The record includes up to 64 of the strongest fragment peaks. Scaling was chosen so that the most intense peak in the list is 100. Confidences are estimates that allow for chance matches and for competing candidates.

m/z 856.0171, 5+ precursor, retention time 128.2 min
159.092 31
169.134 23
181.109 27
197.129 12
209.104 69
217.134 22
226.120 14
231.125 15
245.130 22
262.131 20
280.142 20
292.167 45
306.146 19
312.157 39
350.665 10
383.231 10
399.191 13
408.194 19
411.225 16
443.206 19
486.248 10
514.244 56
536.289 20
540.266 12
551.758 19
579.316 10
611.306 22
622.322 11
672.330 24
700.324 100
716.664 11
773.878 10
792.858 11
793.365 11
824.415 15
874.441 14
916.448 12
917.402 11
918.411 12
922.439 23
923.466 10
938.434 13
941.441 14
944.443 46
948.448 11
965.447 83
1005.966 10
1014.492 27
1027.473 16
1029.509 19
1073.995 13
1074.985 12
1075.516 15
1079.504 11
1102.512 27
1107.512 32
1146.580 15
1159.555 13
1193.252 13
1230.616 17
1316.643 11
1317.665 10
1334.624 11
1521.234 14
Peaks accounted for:
m/z 579.316: y5
m/z 938.434: y8 +PM[Oxidation]D
m/z 1075.516: y9 +H
m/z 948.448: y15^2
m/z 1005.966: y16^2 +D
m/z 716.664: y17^3 +H
m/z 1159.555: y19^2 +GL
m/z 1521.234: y26^2
m/z 1014.492: y26^3
m/z 209.104: b2 +HA
m/z 280.142: b3 +A
m/z 443.206: b4 +Y
m/z 514.244: b5 +A
m/z 700.324: b6 +W
m/z 350.665: b6^2
m/z 399.191: b7^2 +P
m/z 944.443: b8 +F
m/z 1107.512: b9 +Y
m/z 773.878: b13^2
m/z 923.466: b16^2 +VEA
m/z 874.441: y8-64
m/z 262.131: b3-18
m/z 181.109: a2
m/z 486.248: a5
m/z 672.330: a6
m/z 916.448: a8
m/z 169.134: int(PV-28)
m/z 197.129: int(PV)
m/z 217.134: int(PF-28)
m/z 245.130: int(PF)
m/z 292.167: int(YK)
m/z 306.146: int(AAY)
m/z 312.157: int(PVD)
m/z 408.194: int(PFY)
m/z 411.225: int(PVDV)
m/z 536.289: int(PFYK)
m/z 540.266: int(PVDVE)
m/z 611.306: int(PVDVEA)
m/z 159.092: imm. W
Putative peptide: HAAYAWPFYKPVDVEALGLHDYC[Carbamidomethyl]DIIK[Formyl]HPM[Oxidation]DMSTIK - 30%

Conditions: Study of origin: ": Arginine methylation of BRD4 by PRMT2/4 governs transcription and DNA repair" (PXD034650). Species of origin: Homo sapiens. Recorded for this sample: strain: HEK293T; material: Myc-BRD4 immunoprecipitate gel band; genotype: overexpression of Myc-BRD4. Proteins were cut into peptides with trypsin. For these measurements the instrument was Orbitrap Fusion Lumos and fragmentation was done by HCD.